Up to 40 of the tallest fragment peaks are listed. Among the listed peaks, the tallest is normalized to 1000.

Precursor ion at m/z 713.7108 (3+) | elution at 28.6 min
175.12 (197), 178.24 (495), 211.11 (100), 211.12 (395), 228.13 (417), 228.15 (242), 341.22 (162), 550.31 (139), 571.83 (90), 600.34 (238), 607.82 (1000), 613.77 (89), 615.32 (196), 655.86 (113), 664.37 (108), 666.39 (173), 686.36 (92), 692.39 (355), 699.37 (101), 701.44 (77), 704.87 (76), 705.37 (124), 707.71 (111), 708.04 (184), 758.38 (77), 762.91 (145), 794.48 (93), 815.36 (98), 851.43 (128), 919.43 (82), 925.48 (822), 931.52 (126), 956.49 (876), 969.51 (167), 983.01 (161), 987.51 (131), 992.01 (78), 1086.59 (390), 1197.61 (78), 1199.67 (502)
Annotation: y1 175.12; b2-17 211.12; b2 228.15; b9(2+) 550.31; b10(2+) 607.82; y6 615.32; y7 686.36; p-18(3+) 707.71; p-17(3+) 708.04; y15(2+) 758.38; b14(2+) 762.91; y16(2+) 851.43; y10 925.48; y18(2+) 956.49; b19(2+) 983.01; b10-17 1197.61
Possible peptides:
1. ARPIWYVGRDPAAAPATGNR: 90%
Molecular formula: C95H147N31O26 | Calculated monoisotopic mass: 2138.1134 Da | Matched intensity: 52% | From protein: 2-oxoglutarate dehydrogenase-like, mitochondrial (OGDHL, Q9ULD0) | Protein positions: 966-985 | Precursor neutral mass: 2138.111 Da

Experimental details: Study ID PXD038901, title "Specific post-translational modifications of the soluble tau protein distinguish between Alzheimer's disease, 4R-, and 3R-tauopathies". The biological source of the sample is Homo sapiens. Sample conditions: material: post mortem brain cortex. Proteins were cut into peptides with trypsin. Fragmentation by HCD; spectra measured on Orbitrap Fusion Lumos.